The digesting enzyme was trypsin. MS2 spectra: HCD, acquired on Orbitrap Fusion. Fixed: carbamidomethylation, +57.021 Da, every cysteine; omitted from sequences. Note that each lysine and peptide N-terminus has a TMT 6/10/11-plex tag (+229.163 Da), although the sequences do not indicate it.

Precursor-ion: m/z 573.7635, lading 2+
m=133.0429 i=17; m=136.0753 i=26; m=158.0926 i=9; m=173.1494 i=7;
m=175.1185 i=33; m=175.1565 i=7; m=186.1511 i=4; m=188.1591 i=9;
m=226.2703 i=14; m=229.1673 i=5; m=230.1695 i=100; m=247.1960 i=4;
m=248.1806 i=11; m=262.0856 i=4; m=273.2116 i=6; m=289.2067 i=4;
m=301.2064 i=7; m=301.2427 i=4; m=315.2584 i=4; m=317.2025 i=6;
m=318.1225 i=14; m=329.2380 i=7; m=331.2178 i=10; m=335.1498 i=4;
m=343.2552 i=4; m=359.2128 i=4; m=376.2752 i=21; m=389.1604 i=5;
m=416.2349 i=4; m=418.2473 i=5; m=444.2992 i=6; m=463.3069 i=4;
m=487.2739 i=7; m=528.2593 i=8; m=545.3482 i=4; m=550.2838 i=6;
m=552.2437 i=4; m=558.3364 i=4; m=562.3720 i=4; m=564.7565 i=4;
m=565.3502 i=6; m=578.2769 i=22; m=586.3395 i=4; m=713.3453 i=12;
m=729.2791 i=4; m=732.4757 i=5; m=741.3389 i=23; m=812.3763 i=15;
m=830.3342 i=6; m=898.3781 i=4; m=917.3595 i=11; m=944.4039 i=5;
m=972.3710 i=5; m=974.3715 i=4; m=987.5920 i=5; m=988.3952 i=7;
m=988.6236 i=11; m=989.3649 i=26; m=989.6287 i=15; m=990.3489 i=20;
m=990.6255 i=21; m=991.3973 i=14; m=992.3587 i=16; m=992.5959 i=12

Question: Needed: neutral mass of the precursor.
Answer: Multiplying (m/z − 1.00728) by 2 gives a neutral mass of 1145.512 Da.

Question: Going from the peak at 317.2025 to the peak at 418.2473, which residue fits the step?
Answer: They sit 101.0448 apart, and that matches threonine (T) (residue mass 101.0477).

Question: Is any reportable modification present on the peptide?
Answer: None to report.

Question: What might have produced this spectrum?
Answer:
- STCYACR - almost certain, 99%

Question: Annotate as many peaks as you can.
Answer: [(175.12, "y1"), (335.15, "y2"), (729.28, "y5"), (830.33, "y6"), (317.20, "b1"), (418.25, "b2"), (578.28, "b3"), (741.34, "b4"), (812.38, "b5"), (158.09, "y1-NH3"), (318.12, "y2-NH3"), (389.16, "y3-NH3"), (289.21, "a1"), (550.28, "a3"), (713.35, "a4"), (564.76, "precursor-H2O(2+)"), (133.04, "Imm-C(cam)"), (136.08, "Imm-Y"), (230.17, "intact tag")]